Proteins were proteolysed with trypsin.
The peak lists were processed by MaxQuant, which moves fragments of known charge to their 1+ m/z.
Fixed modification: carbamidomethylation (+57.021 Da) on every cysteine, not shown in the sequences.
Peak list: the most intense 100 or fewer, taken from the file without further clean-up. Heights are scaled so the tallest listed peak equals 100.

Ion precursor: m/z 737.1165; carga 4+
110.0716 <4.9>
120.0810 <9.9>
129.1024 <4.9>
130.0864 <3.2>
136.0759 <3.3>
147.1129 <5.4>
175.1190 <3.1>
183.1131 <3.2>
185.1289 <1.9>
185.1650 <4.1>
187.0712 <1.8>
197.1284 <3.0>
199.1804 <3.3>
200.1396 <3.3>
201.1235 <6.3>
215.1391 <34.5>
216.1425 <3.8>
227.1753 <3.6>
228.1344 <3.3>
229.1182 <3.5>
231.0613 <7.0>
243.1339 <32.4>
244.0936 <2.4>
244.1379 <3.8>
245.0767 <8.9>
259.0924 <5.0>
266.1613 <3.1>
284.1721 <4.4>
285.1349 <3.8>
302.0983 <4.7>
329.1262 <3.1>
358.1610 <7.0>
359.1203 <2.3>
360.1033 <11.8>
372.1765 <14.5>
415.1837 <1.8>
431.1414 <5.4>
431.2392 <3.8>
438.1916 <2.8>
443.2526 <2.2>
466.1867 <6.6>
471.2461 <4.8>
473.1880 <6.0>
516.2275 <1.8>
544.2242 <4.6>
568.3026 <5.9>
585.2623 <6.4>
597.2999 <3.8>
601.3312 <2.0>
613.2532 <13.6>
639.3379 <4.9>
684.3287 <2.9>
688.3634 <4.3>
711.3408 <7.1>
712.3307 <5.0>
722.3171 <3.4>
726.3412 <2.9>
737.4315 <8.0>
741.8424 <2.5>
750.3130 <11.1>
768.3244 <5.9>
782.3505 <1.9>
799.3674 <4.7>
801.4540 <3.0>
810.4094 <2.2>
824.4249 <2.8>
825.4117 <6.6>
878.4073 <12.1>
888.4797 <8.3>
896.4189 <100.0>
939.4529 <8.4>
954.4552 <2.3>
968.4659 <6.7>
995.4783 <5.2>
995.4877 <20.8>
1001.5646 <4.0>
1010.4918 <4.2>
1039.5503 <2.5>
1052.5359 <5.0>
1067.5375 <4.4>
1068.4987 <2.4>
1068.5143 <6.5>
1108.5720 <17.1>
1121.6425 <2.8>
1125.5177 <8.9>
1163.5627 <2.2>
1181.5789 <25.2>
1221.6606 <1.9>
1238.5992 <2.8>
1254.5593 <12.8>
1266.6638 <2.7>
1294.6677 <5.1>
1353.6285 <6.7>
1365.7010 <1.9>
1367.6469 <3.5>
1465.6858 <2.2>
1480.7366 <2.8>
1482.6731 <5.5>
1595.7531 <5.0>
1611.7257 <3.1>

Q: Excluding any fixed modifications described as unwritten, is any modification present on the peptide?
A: No modifications to list.

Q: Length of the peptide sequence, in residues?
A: Number of residues: 25.

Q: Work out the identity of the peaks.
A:
896.4189 → y7
215.1391 → a2
243.1339 → b2
1181.5789 → b10
995.4877 → y8
1108.5720 → y9
372.1765 → b3
613.2532 → int(PCAHF)
360.1033 → int(DDE)
750.3130 → int(PCAHFH)
120.0810 → imm(F)
245.0767 → int(DE)
711.3408 → int(PRDEVN)
358.1610 → int(EEV)
231.0613 → int(DD)
968.4659 → b8
466.1867 → int(PCAH)
201.1235 → int(EV-CO)
473.1880 → int(DDEI)
568.3026 → b5
431.1414 → int(ADDE)
147.1129 → y1
1294.6677 → b11
259.0924 → int(EE)
1595.7531 → b14
129.1024 → y1-H2O
110.0716 → imm(H)
639.3379 → y5
471.2461 → b4
799.3674 → y6
302.0983 → int(ADD)
284.1721 → y2
1067.5375 → b9
597.2999 → int(PRDEV)
431.2392 → y3
244.1379 → b2 isotope
216.1425 → a2 isotope
285.1349 → int(HF)
227.1753 → int(II)
229.1182 → int(EV)
228.1344 → int(NL)
199.1804 → int(II-CO)
200.1396 → int(NL-CO)
130.0864 → y1-NH3
329.1262 → int(PCA)
266.1613 → y2-H2O
197.1284 → int(VP)
1480.7366 → b13
1266.6638 → a11
443.2526 → a4
1163.5627 → b10-H2O
185.1289 → int(LA)
1365.7010 → b12
1221.6606 → y10
187.0712 → int(AD)
415.1837 → int(LADD)

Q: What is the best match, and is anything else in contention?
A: IEEVPRDEVNLADDEIIVPCAHFHK (very strong, 99%)

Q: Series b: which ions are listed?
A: b2, b3, b4, b5, b8, b9, b10, b11, b12, b13 and b14.

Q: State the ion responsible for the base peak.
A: At m/z 896.4189: y7, corresponding to the last 7 residues (PCAHFHK), charge 1+.